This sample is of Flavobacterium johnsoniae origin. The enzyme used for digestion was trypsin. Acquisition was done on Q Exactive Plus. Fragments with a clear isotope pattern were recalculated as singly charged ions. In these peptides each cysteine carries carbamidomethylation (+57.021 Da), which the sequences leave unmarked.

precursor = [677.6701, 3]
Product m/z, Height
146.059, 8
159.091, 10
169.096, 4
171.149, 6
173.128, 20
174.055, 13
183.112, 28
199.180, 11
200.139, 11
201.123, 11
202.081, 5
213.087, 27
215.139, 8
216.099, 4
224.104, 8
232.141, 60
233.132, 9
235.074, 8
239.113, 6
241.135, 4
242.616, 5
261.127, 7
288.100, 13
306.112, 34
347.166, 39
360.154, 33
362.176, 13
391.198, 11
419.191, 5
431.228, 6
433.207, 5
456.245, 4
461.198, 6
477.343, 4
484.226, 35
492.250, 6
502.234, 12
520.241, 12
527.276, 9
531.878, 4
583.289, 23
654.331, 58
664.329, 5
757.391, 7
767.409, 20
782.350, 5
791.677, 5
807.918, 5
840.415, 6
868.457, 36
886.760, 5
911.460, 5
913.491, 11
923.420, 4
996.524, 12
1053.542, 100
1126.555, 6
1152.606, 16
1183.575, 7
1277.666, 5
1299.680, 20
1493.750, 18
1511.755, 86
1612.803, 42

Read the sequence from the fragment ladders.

Charge 3+ and m/z 677.6701 put the neutral mass of the precursor at 2029.988 Da.

y ladder as read from the C-terminus, with water plus a proton (19.018) as the base:
y2 232.141: +213.123 = perhaps G + R, or N + V (order unknown)
y3 347.166: +115.025 = tentatively D
y4 484.226: +137.060 = H
y5 583.289: +99.063 = V
y6 654.331: +71.042 = A
y7 767.409: +113.078 = L/I
y8 868.457: +101.048 = T
y9 996.524: +128.067 = Q
y10 1053.542: +57.018 = G
y11 1152.606: +99.064 = V
y12 1299.680: +147.074 = F
y14 1511.755: +212.075 = perhaps D + P (order unknown)
y15 1612.803: +101.048 = T
From the final y ion to the whole peptide (MH+): 418.19 = an unread stretch

b series, N-terminal end first, starting from the mass of a proton (1.007):
b? 306.112: +305.105 = an unread stretch
b? 419.191: +113.079 = L/I
b? 520.241: +101.050 = T

That gives <gap 305.105>LT<gap 212.075>FVGQTLAVH<gap 115.025><gap 213.123>; these steps do not settle the rest. Any L could be I.

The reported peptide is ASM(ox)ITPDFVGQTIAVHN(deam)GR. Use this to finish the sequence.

ASM(ox) weighs 305.105, for the gap of 305.105.
PD weighs 212.080, for the gap of 212.075.
N(deam) weighs 115.027, for the gap of 115.025.
GR weighs 213.123, for the gap of 213.123.
Whole peptide: calculated 2029.989 Da, measured 2029.988.

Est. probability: 99%
Peak assignments: 232.141 y(2), 347.166 y(3), 484.226 y(4), 242.616 y(4)^2, 583.289 y(5), 654.331 y(6), 767.409 y(7), 868.457 y(8), 996.524 y(9), 1053.542 y(10), 527.276 y(10)^2, 1152.606 y(11), 1299.680 y(12), 1511.755 y(14), 1612.803 y(15), 306.112 b(3), 419.191 b(4), 520.241 b(5), 1493.750 y(14)-H2O, 288.100 b(3)-H2O, 456.245 b(5)-CH4SO, 502.234 b(5)-H2O, 391.198 a(4), 492.250 a(5), 213.087 internal PD, 215.139 internal IT, 233.132 internal M(ox)I-CO, 235.074 internal SM(ox), 261.127 internal M(ox)I, 360.154 internal PDF, 362.176 internal M(ox)IT, 461.198 internal TPDF